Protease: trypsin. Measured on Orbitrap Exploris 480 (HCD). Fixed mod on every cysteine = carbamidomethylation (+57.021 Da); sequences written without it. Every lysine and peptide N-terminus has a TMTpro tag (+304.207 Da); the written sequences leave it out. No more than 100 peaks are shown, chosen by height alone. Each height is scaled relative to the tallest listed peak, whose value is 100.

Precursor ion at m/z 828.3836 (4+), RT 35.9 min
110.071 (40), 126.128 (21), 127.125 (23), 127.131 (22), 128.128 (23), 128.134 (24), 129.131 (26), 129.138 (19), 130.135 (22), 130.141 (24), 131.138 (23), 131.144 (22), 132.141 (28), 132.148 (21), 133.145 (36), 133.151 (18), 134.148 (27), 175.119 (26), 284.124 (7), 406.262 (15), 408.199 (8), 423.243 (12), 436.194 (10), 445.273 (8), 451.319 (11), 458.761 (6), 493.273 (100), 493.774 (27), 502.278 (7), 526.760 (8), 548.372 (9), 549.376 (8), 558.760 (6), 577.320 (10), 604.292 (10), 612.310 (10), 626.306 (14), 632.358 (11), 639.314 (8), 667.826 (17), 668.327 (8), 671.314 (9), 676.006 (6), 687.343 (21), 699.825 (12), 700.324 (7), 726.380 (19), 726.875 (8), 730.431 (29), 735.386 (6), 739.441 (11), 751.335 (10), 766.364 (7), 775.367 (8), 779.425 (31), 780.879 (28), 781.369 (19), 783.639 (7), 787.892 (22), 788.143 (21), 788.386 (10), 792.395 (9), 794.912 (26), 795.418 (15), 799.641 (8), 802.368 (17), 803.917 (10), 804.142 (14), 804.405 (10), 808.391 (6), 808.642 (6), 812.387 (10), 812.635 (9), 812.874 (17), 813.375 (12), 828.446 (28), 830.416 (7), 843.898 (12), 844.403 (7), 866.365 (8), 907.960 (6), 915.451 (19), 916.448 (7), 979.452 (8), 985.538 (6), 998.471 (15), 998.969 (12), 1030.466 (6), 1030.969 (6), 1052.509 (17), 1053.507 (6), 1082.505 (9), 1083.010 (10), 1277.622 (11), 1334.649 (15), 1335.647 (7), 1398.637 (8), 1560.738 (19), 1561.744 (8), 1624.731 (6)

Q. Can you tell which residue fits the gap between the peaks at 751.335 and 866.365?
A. The spacing of 115.030 matches aspartate (D), whose residue mass is 115.027.

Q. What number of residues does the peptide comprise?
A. A total of 29 residues.

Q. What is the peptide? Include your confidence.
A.
1) TPEGRAS(+79.97)PAPGSGHPEGPGAHLDM(+15.99)NSLDR | 99%

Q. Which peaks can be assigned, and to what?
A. 493.27 [b7-H3PO4 2+]; 110.07 [imm(H)]; 133.15 [tag reporter]; 780.88 [y15-CH4SO 2+]; 132.14 [tag reporter]; 134.15 [tag reporter]; 493.77 [b7-H3PO4 2+ isotope]; 794.91 [b14-H3PO4 2+]; 175.12 [y1]; 129.13 [tag reporter]; 128.13 [tag reporter]; 130.14 [tag reporter]; 127.13 [tag reporter]; 128.13 [tag reporter]; 131.14 [tag reporter]; 131.14 [tag reporter]; 130.14 [tag reporter]; 127.13 [tag reporter]; 126.13 [tag reporter]; 132.15 [tag reporter]; 687.34 [y6-CH4SO]; 1560.74 [y15-CH4SO]; 915.45 [y8-CH4SO]; 129.14 [tag reporter]; 726.38 [b13-H3PO4 2+]; 133.15 [tag reporter]; 802.37 [y7-CH4SO]; 1052.51 [y9-CH4SO]; 812.87 [y15 2+]; 667.83 [y13-CH4SO 2+]; 795.42 [b14-H3PO4 2+ isotope]; 998.47 [y20-CH4SO 2+]; 1334.65 [y13-CH4SO]; 406.26 [b1]; 626.31 [b9 2+]; 998.97 [y20-CH4SO 2+ isotope]; 843.90 [b14 2+]; 699.83 [y13 2+]; 813.38 [y15 2+ isotope]; 423.24 [b5 2+]; 632.36 [b3]; 1277.62 [y12-CH4SO]; 751.34 [y6]; 577.32 [b9-H3PO4 2+]; 436.19 [int(PGSGH)]; 812.39 [precursor-CH4SO 4+]; 812.64 [precursor-CH4SO 4+ isotope]; 671.31 [y12 2+]; 726.88 [b13-H3PO4 2+ isotope]; 775.37 [b13 2+]; 1398.64 [y13]; 668.33 [y13-CH4SO 2+ isotope]; 639.31 [y12-CH4SO 2+]; 866.37 [y7]; 979.45 [y8]; 526.76 [y9-CH4SO 2+]; 1561.74 [y15-CH4SO isotope]; 1335.65 [y13-CH4SO isotope]; 844.40 [b14 2+ isotope]; 916.45 [y8-CH4SO isotope]; 766.36 [b13-H2O 2+]; 284.12 [int(PEG)]; 700.32 [y13 2+ isotope]; 907.96 [b16-H3PO4 2+]; 985.54 [b7-H3PO4]; 1030.47 [y20 2+]; 1030.97 [y20 2+ isotope]; 1053.51 [y9-CH4SO isotope]; 1624.73 [y15]; 458.76 [b6 2+]; 558.76 [y9 2+]

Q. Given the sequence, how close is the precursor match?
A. The expected m/z is 828.3862, making the error -3.2 ppm.

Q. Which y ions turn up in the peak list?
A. y1, y6, y7, y8, y9, y12, y13, y15 and y20.

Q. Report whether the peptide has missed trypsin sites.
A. 1 altogether: after R5.

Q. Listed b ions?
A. b1, b3, b5, b6, b9, b13 and b14.